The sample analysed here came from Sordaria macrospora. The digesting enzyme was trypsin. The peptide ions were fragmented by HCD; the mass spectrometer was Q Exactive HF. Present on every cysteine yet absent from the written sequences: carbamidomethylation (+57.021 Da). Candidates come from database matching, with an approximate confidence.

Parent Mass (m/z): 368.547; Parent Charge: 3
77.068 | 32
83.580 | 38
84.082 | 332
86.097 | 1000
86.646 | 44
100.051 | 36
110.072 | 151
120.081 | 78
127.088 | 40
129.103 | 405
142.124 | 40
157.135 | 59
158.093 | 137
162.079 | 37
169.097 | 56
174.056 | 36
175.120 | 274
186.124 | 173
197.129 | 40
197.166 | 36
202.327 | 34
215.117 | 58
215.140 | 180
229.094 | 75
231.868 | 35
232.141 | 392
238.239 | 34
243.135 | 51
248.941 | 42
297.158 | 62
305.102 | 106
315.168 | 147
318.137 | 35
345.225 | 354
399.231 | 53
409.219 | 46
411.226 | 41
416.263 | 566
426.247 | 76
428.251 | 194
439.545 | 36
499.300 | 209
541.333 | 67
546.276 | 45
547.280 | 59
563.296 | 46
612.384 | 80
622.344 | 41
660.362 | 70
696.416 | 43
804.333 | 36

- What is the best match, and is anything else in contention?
  GKEILM(ox)AIGR 0.99

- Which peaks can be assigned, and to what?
  y1 (175.120) | y2 (232.141) | y3 (345.225) | y4 (416.263) | y5 (563.296) | b2 (186.124) | b3 (315.168) | b4 (428.251) | b5 (541.333) | y1-NH3 (158.093) | y2-NH3 (215.117) | y4-NH3 (399.231) | y5-CH4SO (499.300) | y5-NH3 (546.276) | y6-CH4SO (612.384) | b2-NH3 (169.097) | b3-H2O (297.158) | b4-NH3 (411.226) | EI-CO internal (215.140) | EI internal (243.135) | imm(K-NH3) (84.082) | imm(L/I) (86.097)